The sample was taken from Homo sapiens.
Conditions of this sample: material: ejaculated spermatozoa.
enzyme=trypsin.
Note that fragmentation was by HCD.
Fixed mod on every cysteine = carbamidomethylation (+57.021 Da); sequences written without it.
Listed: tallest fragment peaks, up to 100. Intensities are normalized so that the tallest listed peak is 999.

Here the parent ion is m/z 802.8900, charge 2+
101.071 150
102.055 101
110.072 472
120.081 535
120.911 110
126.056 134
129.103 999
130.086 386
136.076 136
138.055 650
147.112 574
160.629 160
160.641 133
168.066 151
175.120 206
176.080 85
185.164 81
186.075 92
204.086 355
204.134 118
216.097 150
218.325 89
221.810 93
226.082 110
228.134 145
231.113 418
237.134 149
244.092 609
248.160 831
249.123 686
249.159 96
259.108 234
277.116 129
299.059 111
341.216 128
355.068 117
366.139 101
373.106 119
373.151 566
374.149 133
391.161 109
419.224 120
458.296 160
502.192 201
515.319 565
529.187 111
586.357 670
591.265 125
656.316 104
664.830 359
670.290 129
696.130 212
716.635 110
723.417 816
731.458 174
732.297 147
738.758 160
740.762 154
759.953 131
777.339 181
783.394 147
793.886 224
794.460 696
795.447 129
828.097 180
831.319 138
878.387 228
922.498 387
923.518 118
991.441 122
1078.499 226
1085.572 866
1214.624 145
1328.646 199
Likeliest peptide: EFNEYQAHAGPITK (prob. 99%)
Modifications: none; Molecular formula: C72H105N19O23; Monoisotopic mass: 1603.7631 Da; Matched intensity: 63%; From protein: Cilia- and flagella-associated protein 57 (CFAP57, Q96MR6); Position in protein: 630-643; Observed mass: 1603.765 Da; Residues whose order the peaks leave open: E1-F2, P11-I12
Marked peaks: 101.07 is imm(Q); 102.06 is a(1); 110.07 is imm(H); 120.08 is imm(F); 129.10 is y(1)-H2O; 130.09 is y(1)-NH3; 136.08 is imm(Y); 147.11 is y(1); 216.10 is NE-CO internal; 226.08 is NE-H2O internal; 244.09 is NE internal; 248.16 is y(2); 249.12 is a(2); 259.11 is b(2)-H2O; 277.12 is b(2); 373.15 is b(3)-H2O; 391.16 is b(3); 458.30 is y(4); 502.19 is b(4)-H2O; 515.32 is y(5); 586.36 is y(6); 656.32 is y(12)-NH3 2+; 664.83 is y(12) 2+; 723.42 is y(7); 793.89 is precursor-H2O 2+; 794.46 is y(8); 922.50 is y(9); 1085.57 is y(10); 1214.62 is y(11); 1328.65 is y(12)